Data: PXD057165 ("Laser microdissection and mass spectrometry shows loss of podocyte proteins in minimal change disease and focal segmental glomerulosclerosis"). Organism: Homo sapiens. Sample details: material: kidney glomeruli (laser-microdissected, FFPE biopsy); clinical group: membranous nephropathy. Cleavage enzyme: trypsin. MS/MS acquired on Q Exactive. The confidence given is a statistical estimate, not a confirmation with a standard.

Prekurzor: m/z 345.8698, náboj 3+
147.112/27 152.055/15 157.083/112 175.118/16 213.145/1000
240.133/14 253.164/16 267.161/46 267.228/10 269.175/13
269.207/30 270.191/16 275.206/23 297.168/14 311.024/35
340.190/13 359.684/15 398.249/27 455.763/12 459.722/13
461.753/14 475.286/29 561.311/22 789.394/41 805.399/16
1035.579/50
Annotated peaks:
147.112,y1 +K
275.206,y2 +K
475.286,y4 +AE
461.753,y7^2 +RQY
270.191,b2 +LR
398.249,b3 +Q
561.311,b4 +Y
253.164,b2-NH3
340.190,p-NH3^3
Call: LRQYAEKK
Probability correct: 90%
Molecular formula: C46H78N14O13
Cleavages seen: 6 of 7
Source protein: Elongation factor 1-delta (EEF1D, P29692)
Position in protein: 179-186
Organism: Homo sapiens
Order taken from the database: A5-E6